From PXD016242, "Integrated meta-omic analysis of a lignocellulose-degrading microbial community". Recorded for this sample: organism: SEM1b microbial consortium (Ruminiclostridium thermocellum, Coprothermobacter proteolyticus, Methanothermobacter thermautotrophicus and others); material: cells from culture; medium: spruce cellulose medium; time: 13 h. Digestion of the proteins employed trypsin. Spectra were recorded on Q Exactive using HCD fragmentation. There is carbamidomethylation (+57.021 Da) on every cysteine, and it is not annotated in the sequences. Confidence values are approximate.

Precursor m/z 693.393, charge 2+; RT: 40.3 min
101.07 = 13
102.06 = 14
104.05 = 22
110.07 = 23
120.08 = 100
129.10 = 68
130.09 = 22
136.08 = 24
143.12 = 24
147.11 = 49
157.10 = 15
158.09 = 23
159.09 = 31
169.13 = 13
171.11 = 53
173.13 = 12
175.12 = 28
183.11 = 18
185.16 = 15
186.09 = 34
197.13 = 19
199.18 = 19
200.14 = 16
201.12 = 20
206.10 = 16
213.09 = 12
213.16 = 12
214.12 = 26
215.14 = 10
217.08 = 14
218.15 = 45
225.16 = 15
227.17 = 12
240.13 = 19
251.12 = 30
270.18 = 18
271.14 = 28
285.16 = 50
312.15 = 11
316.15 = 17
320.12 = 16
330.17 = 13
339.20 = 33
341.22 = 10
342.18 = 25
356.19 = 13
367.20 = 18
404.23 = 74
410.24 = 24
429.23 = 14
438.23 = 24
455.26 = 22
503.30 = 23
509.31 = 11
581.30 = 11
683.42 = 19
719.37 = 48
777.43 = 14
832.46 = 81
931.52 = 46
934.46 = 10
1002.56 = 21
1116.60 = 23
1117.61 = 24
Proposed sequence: LGVNAVLSEVWAK
Confidence: 99%
Alternative assignments: none
Elemental formula: C64H104N16O18
Bond coverage: 10 of 12
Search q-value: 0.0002
Stretches of unproven order: L1-G2, S8-E9
Explained peaks:
  102.06 immonium E
  129.10 y1-H2O
  130.09 y1-NH3
  143.12 a2
  147.11 y1
  159.09 immonium W
  171.11 b2
  200.14 y2-H2O
  201.12 y2-NH3
  218.15 y2
  270.18 b3
  271.14 int. GVN
  285.16 int. VNA
  312.15 int. LSE-H2O
  316.15 int. SEV
  330.17 int. LSE
  342.18 int. GVNA
  367.20 b4-NH3
  404.23 y3
  429.23 int. VLSE
  438.23 b5-NH3
  455.26 b5
  503.30 y4
  719.37 y6
  832.46 y7
  931.52 y8
  1002.56 y9
  1116.60 y10
  1117.61 y10 iso1